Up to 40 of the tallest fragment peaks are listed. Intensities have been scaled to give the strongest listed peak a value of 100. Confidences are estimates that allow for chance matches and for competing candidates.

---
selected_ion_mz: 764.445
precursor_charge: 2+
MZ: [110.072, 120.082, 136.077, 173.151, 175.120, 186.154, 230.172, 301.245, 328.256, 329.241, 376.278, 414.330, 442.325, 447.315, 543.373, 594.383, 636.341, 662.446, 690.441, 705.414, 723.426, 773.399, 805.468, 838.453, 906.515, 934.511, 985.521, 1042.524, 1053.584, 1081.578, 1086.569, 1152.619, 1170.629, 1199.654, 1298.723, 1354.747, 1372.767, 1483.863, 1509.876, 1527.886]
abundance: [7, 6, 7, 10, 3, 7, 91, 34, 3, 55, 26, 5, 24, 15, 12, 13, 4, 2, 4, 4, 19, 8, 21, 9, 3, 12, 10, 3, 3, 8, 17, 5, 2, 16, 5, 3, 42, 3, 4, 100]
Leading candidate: (tmt)-VITFDEFAK(tmt)
Probability correct: 99%
Mods: a TMT 6/10/11-plex tag on the N-terminus and a TMT 6/10/11-plex tag on K9 | Elemental formula: C67[13C]8H116N12[15N]2O19 | Cleavages seen: 8 of 8 | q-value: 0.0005 | Protein's organism: Cupriavidus necator | Precursor neutral mass: 1526.875 Da
Peak assignments: 120.08: imm(F) | 230.17: cleaved tag | 301.25: a1+ | 329.24: b1+ | 376.28: y1+ | 414.33: a2+ | 442.33: b2+ | 447.32: y2+ | 543.37: b3+ | 594.38: y3+ | 662.45: a4+ | 690.44: b4+ | 705.41: y4-H2O+ | 723.43: y4+ | 805.47: b5+ | 838.45: y5+ | 906.52: a6+ | 934.51: b6+ | 985.52: y6+ | 1053.58: a7+ | 1081.58: b7+ | 1086.57: y7+ | 1152.62: b8+ | 1199.65: y8+ | 1527.89: parent+

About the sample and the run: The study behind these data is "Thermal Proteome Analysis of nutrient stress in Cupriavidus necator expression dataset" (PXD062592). Taxonomy: Cupriavidus necator H16. Experimental condition: strain: H16; material: cells. The digesting enzyme was trypsin. The peptides were measured on Q Exactive. Fragment peaks have been charge-reduced to 1+ wherever their charge could be determined.